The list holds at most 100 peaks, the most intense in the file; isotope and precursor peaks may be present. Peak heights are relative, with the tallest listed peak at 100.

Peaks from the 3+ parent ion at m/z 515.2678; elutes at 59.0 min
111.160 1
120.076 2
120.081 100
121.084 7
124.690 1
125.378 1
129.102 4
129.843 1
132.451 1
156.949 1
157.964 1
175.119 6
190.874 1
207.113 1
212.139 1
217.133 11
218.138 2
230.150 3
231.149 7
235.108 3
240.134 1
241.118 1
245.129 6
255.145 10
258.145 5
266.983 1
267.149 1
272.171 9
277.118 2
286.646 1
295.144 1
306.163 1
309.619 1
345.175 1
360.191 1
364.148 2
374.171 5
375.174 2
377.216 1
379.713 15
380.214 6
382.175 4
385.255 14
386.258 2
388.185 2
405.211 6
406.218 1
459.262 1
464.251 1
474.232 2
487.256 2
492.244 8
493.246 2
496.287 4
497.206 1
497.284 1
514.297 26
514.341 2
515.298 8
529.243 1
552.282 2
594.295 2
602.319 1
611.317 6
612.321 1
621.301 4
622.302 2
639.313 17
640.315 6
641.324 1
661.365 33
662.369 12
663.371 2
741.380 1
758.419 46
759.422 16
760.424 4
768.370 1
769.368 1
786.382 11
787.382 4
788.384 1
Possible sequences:
1) KESFFFPFELPR, confident, 99%
Modified residues: none
Chemical formula: C77H106N16O18
Theoretical neutral mass: 1542.7871 Da
Precursor error: -3.6 ppm
Share of listed intensity explained: 83%
Cleavages seen: 9 of 11
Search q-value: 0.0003
Observed mass: 1542.782 Da
Order not shown by the fragments: K1-E2, F8-E9
Fragment ions: imm. F 120.081, imm. F isotope 121.084, y_1 175.119, int. SF-CO 207.113, int. FP-CO 217.133, int. FP-CO isotope 218.138, a_2 230.150, int. SF 235.108, b_2-H2O 240.134, b_2-NH3 241.118, int. FP 245.129, y_2-NH3 255.145, b_2 258.145, int. FF-CO 267.149, y_2 272.171, int. FE 277.118, int. FF 295.144, b_3 345.175, int. ESF 364.148, int. PFE 374.171, int. PFE isotope 375.174, y_6²⁺ 379.713, y_6²⁺ isotope 380.214, int. SFF 382.175, y_3 385.255, y_3 isotope 386.258, a_4 464.251, b_4-H2O 474.232, int. PFEL 487.256, b_4 492.244, b_4 isotope 493.246, y_4-H2O 496.287, int. SFFF 529.243, a_5 611.317, a_5 isotope 612.321, b_5-H2O 621.301, b_5-H2O isotope 622.302, b_5 639.313, b_5 isotope 640.315, y_5 661.365, y_5 isotope 662.369, y_5 2nd isotope 663.371, y_6 758.419, y_6 isotope 759.422, y_6 2nd isotope 760.424, b_6-H2O 768.370, b_6 786.382, b_6 isotope 787.382, b_6 2nd isotope 788.384

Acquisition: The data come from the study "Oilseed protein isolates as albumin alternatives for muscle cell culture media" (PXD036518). Sample conditions: organism: Glycine max; material: soybean protein isolate; extract: alkaline extraction, acid precipitation, soluble at pH 7.2, ultrafiltration 3 kDa. The protease here was trypsin. Fragment spectra were generated by HCD and measured on Orbitrap Exploris 480.